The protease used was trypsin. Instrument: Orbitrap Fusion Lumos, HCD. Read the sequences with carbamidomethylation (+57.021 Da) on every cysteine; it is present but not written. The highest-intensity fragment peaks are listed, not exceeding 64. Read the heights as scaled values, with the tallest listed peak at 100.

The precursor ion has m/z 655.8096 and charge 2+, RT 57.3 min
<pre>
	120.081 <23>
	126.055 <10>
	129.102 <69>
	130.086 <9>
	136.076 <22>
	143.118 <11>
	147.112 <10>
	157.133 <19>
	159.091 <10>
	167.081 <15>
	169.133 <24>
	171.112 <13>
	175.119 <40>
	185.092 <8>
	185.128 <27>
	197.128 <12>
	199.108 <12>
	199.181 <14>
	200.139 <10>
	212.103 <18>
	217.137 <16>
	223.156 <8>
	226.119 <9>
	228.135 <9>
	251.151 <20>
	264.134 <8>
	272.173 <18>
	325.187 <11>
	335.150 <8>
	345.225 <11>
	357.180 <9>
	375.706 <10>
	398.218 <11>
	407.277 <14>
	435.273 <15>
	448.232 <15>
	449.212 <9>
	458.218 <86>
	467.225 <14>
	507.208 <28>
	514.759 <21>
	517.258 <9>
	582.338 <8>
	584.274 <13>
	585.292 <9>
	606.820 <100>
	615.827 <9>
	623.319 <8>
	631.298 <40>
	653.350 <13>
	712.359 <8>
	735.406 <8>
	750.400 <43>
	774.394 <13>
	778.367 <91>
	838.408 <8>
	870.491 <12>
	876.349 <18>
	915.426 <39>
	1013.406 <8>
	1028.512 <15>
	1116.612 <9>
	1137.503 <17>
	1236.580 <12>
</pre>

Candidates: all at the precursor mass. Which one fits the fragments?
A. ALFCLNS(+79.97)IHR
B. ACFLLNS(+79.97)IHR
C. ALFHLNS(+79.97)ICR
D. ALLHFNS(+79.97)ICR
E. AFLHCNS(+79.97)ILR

Answer: D
How many b and y ions does each candidate match? 2 for A, 1 for B, 5 for C, 9 for D and 1 for E.

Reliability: very strong
Annotated peaks: y1 = 175.119; y2 = 335.150; y3 = 448.232; y6 = 876.349; y7 = 1013.406; y7^2 = 507.208; b2 = 185.128; b4 = 435.273; b5 = 582.338; y4-98 = 517.258; y5-98 = 631.298; y6-98 = 778.367; y7-98 = 915.426; y7-98^2 = 458.218; y8-98 = 1028.512; y8-98^2 = 514.759; a2 = 157.133; a4 = 407.277; precursor-98^2 = 606.820; internal LH-28 = 223.156; internal LH = 251.151; internal LHF = 398.218; immonium F = 120.081